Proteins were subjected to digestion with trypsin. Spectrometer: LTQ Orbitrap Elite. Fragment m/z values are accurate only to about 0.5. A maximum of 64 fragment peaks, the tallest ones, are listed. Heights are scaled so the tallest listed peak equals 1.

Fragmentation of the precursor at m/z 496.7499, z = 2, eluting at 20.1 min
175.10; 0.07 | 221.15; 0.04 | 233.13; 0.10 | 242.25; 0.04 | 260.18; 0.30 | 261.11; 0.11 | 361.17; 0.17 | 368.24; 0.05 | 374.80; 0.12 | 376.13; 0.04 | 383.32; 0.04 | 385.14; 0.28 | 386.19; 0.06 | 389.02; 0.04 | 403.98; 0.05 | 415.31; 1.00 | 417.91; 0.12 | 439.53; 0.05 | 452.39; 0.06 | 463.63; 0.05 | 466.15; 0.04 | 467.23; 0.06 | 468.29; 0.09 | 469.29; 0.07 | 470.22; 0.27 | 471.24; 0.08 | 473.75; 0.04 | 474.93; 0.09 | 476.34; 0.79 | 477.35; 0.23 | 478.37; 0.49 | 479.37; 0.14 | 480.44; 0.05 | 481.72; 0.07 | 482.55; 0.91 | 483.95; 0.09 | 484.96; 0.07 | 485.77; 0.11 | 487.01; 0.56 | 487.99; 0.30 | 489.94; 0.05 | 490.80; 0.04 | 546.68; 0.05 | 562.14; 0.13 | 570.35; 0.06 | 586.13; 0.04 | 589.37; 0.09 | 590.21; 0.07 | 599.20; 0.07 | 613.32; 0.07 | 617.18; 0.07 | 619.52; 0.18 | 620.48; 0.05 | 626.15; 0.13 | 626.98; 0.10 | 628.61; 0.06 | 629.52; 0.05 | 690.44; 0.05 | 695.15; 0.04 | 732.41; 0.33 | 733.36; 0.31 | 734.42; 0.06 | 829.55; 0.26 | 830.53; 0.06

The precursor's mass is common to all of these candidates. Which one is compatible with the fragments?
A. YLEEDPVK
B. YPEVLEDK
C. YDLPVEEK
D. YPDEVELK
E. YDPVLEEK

D (YPDEVELK).

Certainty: confident, 99%
Fragment matches:
* 415.31 = y7^2
* 732.41 = y6
* 260.18 = y2
* 470.22 = y4-H2O
* 829.55 = y7
* 261.11 = b2
* 233.13 = a2
* 830.53 = y7 M+1
* 376.13 = b3
* 242.25 = y2-H2O